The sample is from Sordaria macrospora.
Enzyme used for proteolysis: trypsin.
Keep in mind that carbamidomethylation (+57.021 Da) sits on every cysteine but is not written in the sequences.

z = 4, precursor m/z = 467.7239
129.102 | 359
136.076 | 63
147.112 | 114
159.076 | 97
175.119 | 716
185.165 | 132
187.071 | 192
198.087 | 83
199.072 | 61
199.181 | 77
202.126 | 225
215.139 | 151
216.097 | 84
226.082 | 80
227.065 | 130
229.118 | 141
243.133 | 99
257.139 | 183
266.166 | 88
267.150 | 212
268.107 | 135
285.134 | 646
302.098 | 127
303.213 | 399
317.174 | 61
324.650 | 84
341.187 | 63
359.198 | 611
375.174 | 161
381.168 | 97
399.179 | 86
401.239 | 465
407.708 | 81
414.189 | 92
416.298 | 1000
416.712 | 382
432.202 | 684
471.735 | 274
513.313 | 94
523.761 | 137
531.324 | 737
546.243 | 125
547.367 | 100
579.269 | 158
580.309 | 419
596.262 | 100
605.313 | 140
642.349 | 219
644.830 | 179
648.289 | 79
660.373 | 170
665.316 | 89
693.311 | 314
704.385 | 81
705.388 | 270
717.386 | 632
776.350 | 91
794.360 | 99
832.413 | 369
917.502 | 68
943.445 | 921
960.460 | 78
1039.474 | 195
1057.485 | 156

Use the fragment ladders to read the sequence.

Given a precursor m/z of 467.7239 and a charge of 4+, the neutral mass equals 1866.866 Da.

y series from the C-terminal end, starting value H2O + H+ (19.018):
y1 175.119: +156.101 = R
y2 303.213: +128.094 = K
y3 416.298: +113.085 = L/I
y4 531.324: +115.026 = D
y5 660.373: +129.049 = E
y6 717.386: +57.013 = G
y7 832.413: +115.027 = D
y8 960.460: +128.047 = Q
The whole peptide (MH+) lies 907.41 above the last y ion, matching an open gap

b series, read from the N-terminus, beginning at a proton (1.007):
b? 432.202: +431.195 = an open gap
b? 579.269: +147.067 = F
b? 693.311: +114.042 = N
b? 794.360: +101.049 = T

Across the two ladders, b 794.360 to the complement of y 960.460: 114.06 = N

Sequence with mass gaps: [431.195 Da]FNTNQDGEDLKR. Each L may be isoleucine.

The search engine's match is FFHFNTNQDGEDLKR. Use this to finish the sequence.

431.195: FFH, 431.196 by calculation
Whole peptide: calculated 1866.865 Da, measured 1866.866.

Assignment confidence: 0.95
Not ruled out: FHFFNTNQDGEDLKR - 0.05
Peaks accounted for, taking the likeliest candidate: 159.08 [internal GE-CO] | 175.12 [y1] | 187.07 [internal GE] | 198.09 [internal NT-H2O] | 216.10 [internal NT] | 229.12 [internal DL] | 257.14 [internal FH-CO] | 266.17 [y4²⁺] | 267.15 [a2] | 285.13 [internal FH] | 302.10 [internal DGE] | 303.21 [y2] | 359.20 [y6²⁺] | 399.18 [internal HFN] | 407.71 [y7-H2O²⁺] | 414.19 [b3-H2O] | 416.30 [y3] | 416.71 [y7²⁺] | 432.20 [b3] | 471.74 [y8-H2O²⁺] | 513.31 [y4-H2O] | 531.32 [y4] | 546.24 [internal FHFN] | 579.27 [b4] | 642.35 [y5-H2O] | 660.37 [y5] | 665.32 [a5] | 693.31 [b5] | 717.39 [y6] | 776.35 [b6-H2O] | 794.36 [b6] | 832.41 [y7] | 943.45 [y8-NH3] | 960.46 [y8] | 1057.49 [y9-NH3]